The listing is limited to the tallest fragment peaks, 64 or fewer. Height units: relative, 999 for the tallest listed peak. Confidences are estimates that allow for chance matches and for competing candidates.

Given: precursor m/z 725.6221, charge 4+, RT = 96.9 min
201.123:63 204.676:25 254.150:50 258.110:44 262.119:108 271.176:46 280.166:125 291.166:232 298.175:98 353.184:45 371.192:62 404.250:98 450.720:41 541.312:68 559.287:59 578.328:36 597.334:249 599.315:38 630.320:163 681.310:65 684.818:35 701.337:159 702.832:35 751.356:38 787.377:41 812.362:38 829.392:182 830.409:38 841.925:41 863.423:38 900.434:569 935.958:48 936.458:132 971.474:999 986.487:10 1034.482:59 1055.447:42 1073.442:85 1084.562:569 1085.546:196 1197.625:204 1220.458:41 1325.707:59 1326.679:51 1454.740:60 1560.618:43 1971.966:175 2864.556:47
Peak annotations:
y3 +GSK: 291.166
y4 +I: 404.250
y5 +H: 541.312
y6 +C(+57.02): 701.337
y7 +Q: 829.392
y8 +A: 900.434
y8^2+: 450.720
y9 +A: 971.474
y10 +L: 1084.562
y11 +L: 1197.625
y11^2+: 599.315
y12 +Q: 1325.707
y13 +E: 1454.740
y15^2+ +DI: 841.925
y17^2+ +ST: 935.958
y18 +T: 1971.966
y18^2+: 986.487
y7-NH3: 812.362
b6-H2O: 578.328
a3: 271.176
SI internal: 201.123
EQ internal: 258.110
FN internal: 262.119
LPS-H2O internal: 280.166
LPS internal: 298.175
IEQ internal: 371.192
PSIFN internal: 559.287
PSIFNA internal: 630.320
Peptide: ANLPSIFNATSTDIEQLLAAQC(+57.02)HIGSK, 0.99
Precursor error: +1.6 ppm
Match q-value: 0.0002

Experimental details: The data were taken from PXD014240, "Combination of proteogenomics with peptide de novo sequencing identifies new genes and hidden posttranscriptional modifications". Sample from Sordaria macrospora. Recorded for this sample: strain: R19027 (wild type); genotype: wild type; genome: PRJNA391581; material: mycelium; time: 7 days; medium: BMM liquid medium; method: trypsin digestion, pH 8. The digest was prepared with trypsin.